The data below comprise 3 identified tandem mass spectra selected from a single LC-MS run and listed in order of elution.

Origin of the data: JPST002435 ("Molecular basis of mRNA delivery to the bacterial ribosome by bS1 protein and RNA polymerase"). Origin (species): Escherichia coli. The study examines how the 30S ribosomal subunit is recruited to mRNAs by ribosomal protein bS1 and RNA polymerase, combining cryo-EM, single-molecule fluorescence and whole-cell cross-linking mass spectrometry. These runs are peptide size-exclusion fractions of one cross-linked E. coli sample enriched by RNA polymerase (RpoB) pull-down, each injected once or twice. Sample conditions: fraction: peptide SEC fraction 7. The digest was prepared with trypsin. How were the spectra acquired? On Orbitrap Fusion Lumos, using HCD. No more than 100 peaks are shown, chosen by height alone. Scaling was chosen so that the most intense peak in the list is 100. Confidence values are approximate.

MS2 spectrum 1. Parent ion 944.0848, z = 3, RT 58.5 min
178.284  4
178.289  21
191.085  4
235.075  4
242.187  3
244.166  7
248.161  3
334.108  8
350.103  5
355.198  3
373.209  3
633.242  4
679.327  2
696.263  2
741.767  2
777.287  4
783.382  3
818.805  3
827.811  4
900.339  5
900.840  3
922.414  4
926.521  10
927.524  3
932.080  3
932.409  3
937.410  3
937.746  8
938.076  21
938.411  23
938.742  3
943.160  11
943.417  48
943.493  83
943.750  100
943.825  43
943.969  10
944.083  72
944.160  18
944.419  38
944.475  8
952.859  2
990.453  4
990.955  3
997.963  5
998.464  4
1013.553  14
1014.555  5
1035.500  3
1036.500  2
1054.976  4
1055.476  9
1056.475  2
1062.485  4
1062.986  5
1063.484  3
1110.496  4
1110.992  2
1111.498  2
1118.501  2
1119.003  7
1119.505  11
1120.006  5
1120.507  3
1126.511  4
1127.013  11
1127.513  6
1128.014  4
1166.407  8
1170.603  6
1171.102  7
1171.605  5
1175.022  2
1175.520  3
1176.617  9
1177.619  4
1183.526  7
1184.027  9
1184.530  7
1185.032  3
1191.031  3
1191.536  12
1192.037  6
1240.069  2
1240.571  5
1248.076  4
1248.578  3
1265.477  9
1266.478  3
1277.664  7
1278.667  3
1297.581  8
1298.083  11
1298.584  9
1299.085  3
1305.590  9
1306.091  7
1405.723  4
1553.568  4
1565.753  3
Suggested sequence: SPDQYGDNC(+57.02)EVC(+57.02)GATYSPTELIEPK (confidence 0.95)
Modified residues: carbamidomethylation on C9 and carbamidomethylation on C12; Chemical formula: C119H180N30O46S2; Bonds covered: 9 of 24
Peak annotations: 244.166 -> y2 | 373.209 -> y3 | 926.521 -> y8 | 1013.553 -> y9 | 1176.617 -> y10 | 1277.664 -> y11 | 1405.723 -> y13 | 1565.753 -> y14 | 783.382 -> y14^2 | 1166.407 -> b10 | 1265.477 -> b11 | 1553.568 -> b14 | 355.198 -> y3-H2O | 938.076 -> precursor-H2O^3 | 944.083 -> precursor^3 | 927.524 -> y8 M+1 | 938.411 -> precursor-H2O^3 M+1 | 938.742 -> precursor-H2O^3 M+2 | 944.419 -> precursor^3 M+1 | 1014.555 -> y9 M+1 | 1177.619 -> y10 M+1 | 1266.478 -> b11 M+1 | 1278.667 -> y11 M+1
Likely interfering peptide: SM(+15.99)DLEQEC(+57.02)EQLREELNETNSETK (3+), giving 235.075 -> b2 | 248.161 -> y2 | 350.103 -> b3 | 679.327 -> y6 | 922.414 -> y8 | 1035.500 -> y9

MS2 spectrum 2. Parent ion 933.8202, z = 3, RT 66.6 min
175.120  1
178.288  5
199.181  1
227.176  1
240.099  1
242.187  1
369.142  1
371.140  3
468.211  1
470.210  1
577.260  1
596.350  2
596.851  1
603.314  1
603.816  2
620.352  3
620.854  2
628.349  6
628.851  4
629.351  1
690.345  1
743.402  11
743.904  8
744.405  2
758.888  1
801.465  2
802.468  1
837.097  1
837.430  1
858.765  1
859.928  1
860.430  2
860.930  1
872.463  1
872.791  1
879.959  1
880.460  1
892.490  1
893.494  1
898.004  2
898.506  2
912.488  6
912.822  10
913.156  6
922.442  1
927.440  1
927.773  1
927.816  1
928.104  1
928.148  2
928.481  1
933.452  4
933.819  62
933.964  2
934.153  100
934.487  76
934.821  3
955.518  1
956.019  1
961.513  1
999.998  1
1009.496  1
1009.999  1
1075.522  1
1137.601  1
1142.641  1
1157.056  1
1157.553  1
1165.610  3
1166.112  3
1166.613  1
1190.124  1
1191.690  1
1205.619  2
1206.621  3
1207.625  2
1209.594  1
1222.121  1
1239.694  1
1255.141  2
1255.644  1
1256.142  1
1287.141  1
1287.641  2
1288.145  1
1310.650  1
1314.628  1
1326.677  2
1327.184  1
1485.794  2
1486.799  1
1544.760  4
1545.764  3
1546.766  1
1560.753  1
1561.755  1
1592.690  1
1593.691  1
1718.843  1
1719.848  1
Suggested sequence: IIMEYLDERFPHPPLM(+15.99)PVYPVAR (confidence 0.90)
Modified residues: oxidation on M16; Chemical formula: C131H199N31O33S2; Bonds covered: 6 of 22
Peak annotations: 175.120 -> y1 | 801.465 -> y7 | 628.349 -> y11^2 | 961.513 -> y16^2 | 1287.141 -> y21^2 | 227.176 -> b2 | 1310.650 -> b10 | 1544.760 -> b12 | 999.998 -> b16^2 | 1191.690 -> y11-CH4SO | 596.350 -> y11-CH4SO^2 | 1255.141 -> y21-CH4SO^2 | 199.181 -> a2 | 912.488 -> precursor-CH4SO^3 | 927.816 -> precursor-H2O^3 | 928.148 -> precursor-NH3^3 | 933.819 -> precursor^3 | 596.851 -> y11-CH4SO^2 M+1 | 628.851 -> y11^2 M+1 | 629.351 -> y11^2 M+2 | 802.468 -> y7 M+1 | 912.822 -> precursor-CH4SO^3 M+1 | 913.156 -> precursor-CH4SO^3 M+2 | 928.481 -> precursor-NH3^3 M+1 | 934.153 -> precursor^3 M+1 | 934.487 -> precursor^3 M+2 | 934.821 -> precursor^3 M+3 | 1255.644 -> y21-CH4SO^2 M+1 | 1256.142 -> y21-CH4SO^2 M+2 | 1287.641 -> y21^2 M+1 | 1288.145 -> y21^2 M+2 | 1545.764 -> b12 M+1 | 1546.766 -> b12 M+2

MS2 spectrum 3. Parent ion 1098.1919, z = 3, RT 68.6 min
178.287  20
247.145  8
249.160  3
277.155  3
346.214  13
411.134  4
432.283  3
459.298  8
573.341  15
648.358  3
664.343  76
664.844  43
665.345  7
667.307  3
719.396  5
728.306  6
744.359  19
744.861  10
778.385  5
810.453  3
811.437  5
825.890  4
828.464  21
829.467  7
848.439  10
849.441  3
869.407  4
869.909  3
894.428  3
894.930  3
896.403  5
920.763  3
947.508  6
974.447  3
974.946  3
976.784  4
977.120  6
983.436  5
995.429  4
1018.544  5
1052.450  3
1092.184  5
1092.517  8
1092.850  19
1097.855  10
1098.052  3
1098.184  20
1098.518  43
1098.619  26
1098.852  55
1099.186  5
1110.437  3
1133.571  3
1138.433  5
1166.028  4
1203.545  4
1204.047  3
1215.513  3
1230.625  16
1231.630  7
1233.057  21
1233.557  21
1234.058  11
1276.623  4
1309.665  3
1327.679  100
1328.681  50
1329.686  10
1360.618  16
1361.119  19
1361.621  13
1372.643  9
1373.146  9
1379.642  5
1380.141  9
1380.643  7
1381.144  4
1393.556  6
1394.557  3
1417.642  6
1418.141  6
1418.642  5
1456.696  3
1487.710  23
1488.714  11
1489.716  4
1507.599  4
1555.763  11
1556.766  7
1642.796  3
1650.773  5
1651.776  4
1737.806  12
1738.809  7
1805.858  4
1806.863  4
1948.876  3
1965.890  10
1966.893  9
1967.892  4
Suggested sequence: VFVINPGTPNAEC(+57.02)GVSYC(+57.02)PPDAVEATDTALK (confidence 0.99)
Modified residues: carbamidomethylation on C13 and carbamidomethylation on C18; Chemical formula: C143H222N36O49S2; Bonds covered: 18 of 30
Peak annotations: 432.283 -> y4 | 648.358 -> y6 | 719.396 -> y7 | 848.439 -> y8 | 947.508 -> y9 | 1018.544 -> y10 | 1133.571 -> y11 | 1230.625 -> y12 | 1327.679 -> y13 | 664.343 -> y13^2 | 1487.710 -> y14 | 744.359 -> y14^2 | 1650.773 -> y15 | 825.890 -> y15^2 | 1737.806 -> y16 | 869.407 -> y16^2 | 1233.057 -> y23^2 | 1360.618 -> y26^2 | 1417.642 -> y27^2 | 247.145 -> b2 | 346.214 -> b3 | 459.298 -> b4 | 573.341 -> b5 | 828.464 -> b8 | 1456.696 -> b14 | 1555.763 -> b15 | 1642.796 -> b16 | 1805.858 -> b17 | 1965.890 -> b18 | 1309.665 -> y13-H2O | 810.453 -> b8-H2O | 811.437 -> b8-NH3 | 1948.876 -> b18-NH3 | 1092.184 -> precursor-H2O^3 | 411.134 -> internal SYC(+57.02) | 664.844 -> y13^2 M+1 | 665.345 -> y13^2 M+2 | 744.861 -> y14^2 M+1 | 829.467 -> b8 M+1 | 849.441 -> y8 M+1 | 869.909 -> y16^2 M+1 | 1092.517 -> precursor-H2O^3 M+1 | 1092.850 -> precursor-H2O^3 M+2 | 1231.630 -> y12 M+1 | 1233.557 -> y23^2 M+1 | 1234.058 -> y23^2 M+2 | 1328.681 -> y13 M+1 | 1329.686 -> y13 M+2 | 1361.119 -> y26^2 M+1 | 1361.621 -> y26^2 M+2 | 1418.141 -> y27^2 M+1 | 1418.642 -> y27^2 M+2 | 1488.714 -> y14 M+1 | 1489.716 -> y14 M+2 | 1556.766 -> b15 M+1 | 1651.776 -> y15 M+1 | 1738.809 -> y16 M+1 | 1806.863 -> b17 M+1 | 1966.893 -> b18 M+1 | 1967.892 -> b18 M+2